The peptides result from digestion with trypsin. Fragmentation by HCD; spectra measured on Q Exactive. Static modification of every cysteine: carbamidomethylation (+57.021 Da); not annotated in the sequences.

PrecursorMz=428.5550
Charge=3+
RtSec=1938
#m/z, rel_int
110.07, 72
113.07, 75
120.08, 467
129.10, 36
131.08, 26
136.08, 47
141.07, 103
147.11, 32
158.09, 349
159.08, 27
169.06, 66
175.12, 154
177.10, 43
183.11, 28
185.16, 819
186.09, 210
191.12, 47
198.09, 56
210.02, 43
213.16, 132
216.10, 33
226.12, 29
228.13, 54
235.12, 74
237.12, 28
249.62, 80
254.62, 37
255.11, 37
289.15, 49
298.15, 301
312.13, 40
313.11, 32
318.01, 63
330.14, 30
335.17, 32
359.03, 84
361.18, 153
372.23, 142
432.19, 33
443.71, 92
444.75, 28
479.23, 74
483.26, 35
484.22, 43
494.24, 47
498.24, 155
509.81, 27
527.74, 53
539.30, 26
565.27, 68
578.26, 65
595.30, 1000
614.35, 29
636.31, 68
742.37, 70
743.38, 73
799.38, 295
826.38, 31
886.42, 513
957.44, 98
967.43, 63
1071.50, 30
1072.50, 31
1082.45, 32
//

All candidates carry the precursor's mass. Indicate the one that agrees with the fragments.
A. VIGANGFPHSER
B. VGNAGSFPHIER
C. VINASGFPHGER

Candidate C. Matching b and y ions: 3 for A, 1 for B and 14 for C.

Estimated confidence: 99%
Matched peaks: immonium H (110.07), immonium F (120.08), int AS-CO (131.08), int AS-H2O (141.07), y1-NH3 (158.09), int AS (159.08), y1 (175.12), a2 (185.16), int NA (186.09), int ASG-H2O (198.09), b2 (213.16), int ASG (216.10), int IN (228.13), int PH (235.12), y4^2 (249.62), y5-H2O^2 (289.15), y5^2 (298.15), int NASG (330.14), y3 (361.18), y8^2 (443.71), y9^2 (479.23), y4 (498.24), y10-NH3^2 (527.74), y5-NH3 (578.26), y5 (595.30), y6 (742.37), y7 (799.38), y8 (886.42), y9 (957.44), y10 (1071.50), y10 13C (1072.50)